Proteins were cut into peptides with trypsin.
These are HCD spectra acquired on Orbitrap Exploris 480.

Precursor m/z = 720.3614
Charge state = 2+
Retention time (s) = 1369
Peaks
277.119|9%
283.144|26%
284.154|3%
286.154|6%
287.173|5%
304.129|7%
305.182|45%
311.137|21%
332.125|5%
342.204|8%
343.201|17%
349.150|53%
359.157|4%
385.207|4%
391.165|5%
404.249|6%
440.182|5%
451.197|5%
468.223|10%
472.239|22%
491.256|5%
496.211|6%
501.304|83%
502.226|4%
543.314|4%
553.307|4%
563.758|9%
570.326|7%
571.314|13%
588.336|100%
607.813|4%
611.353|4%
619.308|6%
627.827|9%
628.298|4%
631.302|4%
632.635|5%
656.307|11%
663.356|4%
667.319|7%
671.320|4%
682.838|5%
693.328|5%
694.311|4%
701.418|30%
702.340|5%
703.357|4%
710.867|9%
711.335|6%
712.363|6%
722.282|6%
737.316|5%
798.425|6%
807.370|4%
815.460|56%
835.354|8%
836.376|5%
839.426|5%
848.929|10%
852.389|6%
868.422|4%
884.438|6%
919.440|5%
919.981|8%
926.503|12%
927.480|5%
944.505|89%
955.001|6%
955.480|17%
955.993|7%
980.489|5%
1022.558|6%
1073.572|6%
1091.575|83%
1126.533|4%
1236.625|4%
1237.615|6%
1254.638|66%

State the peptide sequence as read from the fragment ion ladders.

The precursor has m/z 720.3614 and charge 2+, which gives a neutral mass of 1438.708 Da.

y ladder (C-terminus first), start = water + proton (19.018):
y? 305.182: +286.164 = a stretch of undetermined residues
y? 404.249: +99.067 = V
y? 501.304: +97.055 = P
y? 588.336: +87.032 = S
y? 701.418: +113.082 = L/I
y? 815.460: +114.042 = N
y? 944.505: +129.045 = E
y? 1091.575: +147.070 = F
y? 1254.638: +163.063 = Y
The last y ion falls 185.08 short of MH+, which corresponds to possibly A + N, or G + Q

For the b series, read from the N-terminus and start from a proton (1.007):
b? 349.150: +348.143 = a stretch of undetermined residues
b? 852.389: +503.239 = a stretch of undetermined residues

So far the sequence reads [185.08 Da]YFENLSPV[286.164 Da], with masses in place of the unread parts. L = Leu or Ile.

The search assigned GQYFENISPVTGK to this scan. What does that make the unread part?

GQ accounts for the 185.08 gap (calc. 185.080).
TGK accounts for the 286.164 gap (calc. 286.164).
The whole peptide comes to 1438.709 Da, against 1438.708 measured.

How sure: confident
Assignments: int FE 277.119 | int YF-CO 283.144 | y6-NH3^2 286.154 | y3-H2O 287.173 | y3 305.182 | int YF 311.137 | b3-NH3 332.125 | y7-H2O^2 342.204 | b3 349.150 | int SPVT 385.207 | int FEN 391.165 | y4 404.249 | int YFE 440.182 | y5 501.304 | y6-H2O 570.326 | y6-NH3 571.314 | y6 588.336 | y11-NH3^2 619.308 | y11^2 627.827 | y7 701.418 | b6-NH3 722.282 | y8 815.460 | b7 852.389 | y9-H2O 926.503 | y9-NH3 927.480 | y9 944.505 | y10-H2O 1073.572 | y10 1091.575 | y11-H2O 1236.625 | y11-NH3 1237.615 | y11 1254.638